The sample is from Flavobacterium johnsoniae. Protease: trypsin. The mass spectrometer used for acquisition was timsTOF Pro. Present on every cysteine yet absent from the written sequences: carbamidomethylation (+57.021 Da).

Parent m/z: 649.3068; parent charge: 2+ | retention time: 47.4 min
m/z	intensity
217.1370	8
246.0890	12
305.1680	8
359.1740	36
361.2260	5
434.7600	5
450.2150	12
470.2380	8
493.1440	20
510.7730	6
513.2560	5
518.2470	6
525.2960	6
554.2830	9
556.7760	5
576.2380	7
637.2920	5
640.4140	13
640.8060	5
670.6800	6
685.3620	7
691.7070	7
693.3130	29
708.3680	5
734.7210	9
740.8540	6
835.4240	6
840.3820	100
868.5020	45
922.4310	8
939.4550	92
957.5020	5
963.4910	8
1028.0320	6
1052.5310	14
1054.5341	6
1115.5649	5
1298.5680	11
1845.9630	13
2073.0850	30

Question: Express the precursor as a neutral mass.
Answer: Computed: 1296.599 Da. Method: (m/z − 1.00728) × 2.

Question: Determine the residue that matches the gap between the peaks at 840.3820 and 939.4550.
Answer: The residue mass of valine (V) is 99.0684, which matches the gap of 99.0730.

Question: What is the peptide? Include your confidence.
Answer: NMIVFGWSGMR (90%)

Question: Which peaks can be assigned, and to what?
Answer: [(246.0890, "b2"), (359.1740, "b3"), (450.2150, "y4"), (470.2380, "y8++"), (640.8060, "precursor-NH3++"), (693.3130, "y6"), (840.3820, "y7"), (922.4310, "y8-NH3"), (939.4550, "y8"), (1052.5310, "y9")]